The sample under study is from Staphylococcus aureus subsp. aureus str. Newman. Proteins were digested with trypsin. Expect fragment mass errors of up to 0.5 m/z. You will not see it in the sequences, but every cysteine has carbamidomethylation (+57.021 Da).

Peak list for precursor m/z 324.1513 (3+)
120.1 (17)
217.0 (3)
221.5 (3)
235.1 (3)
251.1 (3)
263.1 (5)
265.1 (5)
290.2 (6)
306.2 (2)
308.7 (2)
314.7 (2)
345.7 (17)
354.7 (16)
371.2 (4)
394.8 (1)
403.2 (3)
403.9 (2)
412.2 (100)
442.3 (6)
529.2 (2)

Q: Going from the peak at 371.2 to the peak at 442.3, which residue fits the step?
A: Gap 71.1: alanine (A), residue mass 71.0.

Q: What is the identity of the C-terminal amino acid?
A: Arginine, written R.

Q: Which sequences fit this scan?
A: FDEHAWR(+10.01) (near certain, 99%)

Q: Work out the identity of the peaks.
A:
120.1	immonium F
235.1	a(2)+
263.1	b(2)+
265.1	b(4)++
290.2	y(4)++
345.7	y(5)-H2O++
354.7	y(5)++
371.2	y(2)+
403.2	y(6)-H2O++
412.2	y(6)++
442.3	y(3)+
529.2	b(4)+

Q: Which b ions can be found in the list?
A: b2 and b4.

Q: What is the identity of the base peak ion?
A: For m/z 412.2, the assignment is y(6)++: the last 6 residues (DEHAWR), charge 2+.